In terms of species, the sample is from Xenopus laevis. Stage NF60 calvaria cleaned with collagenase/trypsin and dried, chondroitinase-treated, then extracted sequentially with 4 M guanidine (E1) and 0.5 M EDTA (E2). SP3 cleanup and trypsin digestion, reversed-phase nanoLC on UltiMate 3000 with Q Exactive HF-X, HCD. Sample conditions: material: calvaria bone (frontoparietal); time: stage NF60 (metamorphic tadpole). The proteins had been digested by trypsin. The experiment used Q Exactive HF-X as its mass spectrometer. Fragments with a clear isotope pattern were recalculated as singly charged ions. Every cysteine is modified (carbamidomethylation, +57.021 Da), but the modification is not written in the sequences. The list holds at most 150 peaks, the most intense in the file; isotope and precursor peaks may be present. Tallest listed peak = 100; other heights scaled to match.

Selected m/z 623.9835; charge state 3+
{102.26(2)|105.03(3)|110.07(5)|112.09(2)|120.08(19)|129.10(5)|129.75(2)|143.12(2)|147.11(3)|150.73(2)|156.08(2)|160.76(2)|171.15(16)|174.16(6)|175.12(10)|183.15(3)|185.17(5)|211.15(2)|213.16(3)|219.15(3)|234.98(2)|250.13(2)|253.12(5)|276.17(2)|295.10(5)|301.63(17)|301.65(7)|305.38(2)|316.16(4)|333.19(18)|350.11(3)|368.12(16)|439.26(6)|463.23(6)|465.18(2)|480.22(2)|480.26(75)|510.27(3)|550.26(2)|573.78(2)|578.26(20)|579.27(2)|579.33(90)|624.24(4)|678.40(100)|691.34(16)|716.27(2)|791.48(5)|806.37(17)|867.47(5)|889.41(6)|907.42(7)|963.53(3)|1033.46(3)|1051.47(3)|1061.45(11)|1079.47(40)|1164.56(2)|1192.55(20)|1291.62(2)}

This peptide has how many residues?
17 residues long.

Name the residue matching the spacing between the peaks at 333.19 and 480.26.
The spacing of 147.07 matches phenylalanine (F), whose residue mass is 147.07.

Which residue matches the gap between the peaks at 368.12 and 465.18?
The spacing comes out at 97.06. That corresponds to proline (P), residue mass 97.05.

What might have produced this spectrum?
1. DDHPILDTN[Deamidated]GIVVFGTR: good, 95%

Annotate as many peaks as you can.
H immonium (110.07), R-NH3 immonium (112.09), F immonium (120.08), y1 (175.12), internal PI-CO (183.15), internal IV-CO (185.17), internal PI (211.15), internal IV (213.16), y2 (276.17), y3-NH3 (316.16), y3 (333.19), b3-H2O (350.11), b3 (368.12), internal PILD (439.26), y4-NH3 (463.23), b4 (465.18), y4 (480.26), a5 (550.26), b5 (578.26), y5 (579.33), y6 (678.40), b6 (691.34), y7 (791.48), b7 (806.37), b8-H2O (889.41), b8 (907.42), y9 (963.53), a10 (1051.47), b10-H2O (1061.45), b10 (1079.47), a11 (1164.56), b11 (1192.55), b12 (1291.62)